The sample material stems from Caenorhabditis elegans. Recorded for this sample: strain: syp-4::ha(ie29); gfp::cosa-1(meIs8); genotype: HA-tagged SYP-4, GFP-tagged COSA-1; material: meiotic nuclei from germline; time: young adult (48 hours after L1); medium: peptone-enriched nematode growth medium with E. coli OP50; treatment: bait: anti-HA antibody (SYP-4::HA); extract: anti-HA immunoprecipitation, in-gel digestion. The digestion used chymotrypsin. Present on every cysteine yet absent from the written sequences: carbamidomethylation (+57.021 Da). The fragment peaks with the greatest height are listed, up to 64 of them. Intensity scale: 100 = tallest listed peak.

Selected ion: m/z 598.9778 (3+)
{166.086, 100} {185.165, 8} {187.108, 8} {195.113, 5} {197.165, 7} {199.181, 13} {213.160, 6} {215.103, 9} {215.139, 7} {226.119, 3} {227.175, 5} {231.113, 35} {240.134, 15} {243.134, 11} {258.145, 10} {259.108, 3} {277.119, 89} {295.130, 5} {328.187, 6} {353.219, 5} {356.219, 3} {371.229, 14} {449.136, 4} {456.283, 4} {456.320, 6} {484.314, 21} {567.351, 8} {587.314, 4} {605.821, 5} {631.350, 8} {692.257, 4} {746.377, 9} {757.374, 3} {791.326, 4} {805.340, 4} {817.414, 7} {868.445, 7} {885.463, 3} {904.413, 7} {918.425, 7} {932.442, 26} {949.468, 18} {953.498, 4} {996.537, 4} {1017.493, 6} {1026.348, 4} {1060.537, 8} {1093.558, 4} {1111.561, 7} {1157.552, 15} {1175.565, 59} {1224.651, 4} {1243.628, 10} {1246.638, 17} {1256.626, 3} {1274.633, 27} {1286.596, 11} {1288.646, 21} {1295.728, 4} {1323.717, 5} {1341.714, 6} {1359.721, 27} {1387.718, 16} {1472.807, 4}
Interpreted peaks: 166.086 y1, 295.130 y2, 258.145 b2, 371.229 b3, 484.314 b4, 631.350 b5, 746.377 b6, 817.414 b7, 932.442 b8, 1060.537 b9, 1175.565 b10, 1274.633 b11, 1387.718 b12, 277.119 y2-H2O, 240.134 b2-H2O, 353.219 b3-H2O, 567.351 b5-CH4SO, 868.445 b8-CH4SO, 996.537 b9-CH4SO, 1111.561 b10-CH4SO, 1157.552 b10-H2O, 1256.626 b11-H2O, 1323.717 b12-CH4SO, 456.320 a4, 1246.638 a11, 1359.721 a12, 185.165 internal VL-CO, 187.108 internal DV-CO, 199.181 internal LI-CO, 213.160 internal VL, 215.103 internal DV, 215.139 internal EL-CO, 227.175 internal LI, 243.134 internal EL, 328.187 internal DVL, 356.219 internal ELI, 449.136 internal M[Oxidation]DAD, 456.283 internal KDVL
ID: KELIM[Oxidation]DADKDVLIEF
Conf.: almost certain, 99%
Competing matches: none
Formula: C80H131N17O27S
Calculated mass: 1793.9121 Da
Precursor error: -0.3 ppm
Backbone bonds with an ion: 13 of 14
Source protein: Protein disulfide-isomerase (pdi-3, G5ED07)
Residues: 373-387
Taxon: Caenorhabditis elegans
Measured neutral mass: 1793.912 Da
Order not fixed by the main ion series: K1-E2